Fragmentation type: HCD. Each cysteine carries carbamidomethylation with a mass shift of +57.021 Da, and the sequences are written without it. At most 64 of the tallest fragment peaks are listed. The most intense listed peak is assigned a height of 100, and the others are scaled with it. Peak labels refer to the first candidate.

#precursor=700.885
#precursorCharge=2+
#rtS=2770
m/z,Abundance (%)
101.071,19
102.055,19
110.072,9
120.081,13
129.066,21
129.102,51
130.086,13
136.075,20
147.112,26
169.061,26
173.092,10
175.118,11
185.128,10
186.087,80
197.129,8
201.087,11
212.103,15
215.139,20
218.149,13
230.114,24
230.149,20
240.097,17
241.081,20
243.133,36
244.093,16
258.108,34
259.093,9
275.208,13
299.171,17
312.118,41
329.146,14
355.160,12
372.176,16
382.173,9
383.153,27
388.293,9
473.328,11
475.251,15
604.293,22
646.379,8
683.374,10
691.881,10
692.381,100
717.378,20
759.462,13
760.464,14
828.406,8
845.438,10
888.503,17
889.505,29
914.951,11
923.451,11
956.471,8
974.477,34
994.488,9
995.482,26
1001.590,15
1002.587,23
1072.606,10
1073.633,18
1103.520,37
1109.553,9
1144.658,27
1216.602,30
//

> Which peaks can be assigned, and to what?
y1 147.112; y2 275.208; y3 388.293; y5 646.379; y6 759.462; y7 888.503; y8 1001.590; b2 258.108; b3 329.146; y1-H2O 129.102; y1-NH3 130.086; b2-H2O 240.097; b2-NH3 241.081; b3-NH3 312.118; b4-H2O 382.173; b4-NH3 383.153; b9-H2O 995.482; b10-NH3 1109.553; a1 101.071; a2 230.114; parent-H2O(2+) 691.881; parent-NH3(2+) 692.381; int. ELE 372.176; immonium E 102.055

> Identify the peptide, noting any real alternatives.
QEAALELEELKK [secure]

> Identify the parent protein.
Caldesmon (CALD1, Q05682), residues 559 to 570.

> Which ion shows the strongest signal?
The ion observed at m/z 692.381 is parent-NH3(2+). It represents the whole peptide after loss of ammonia.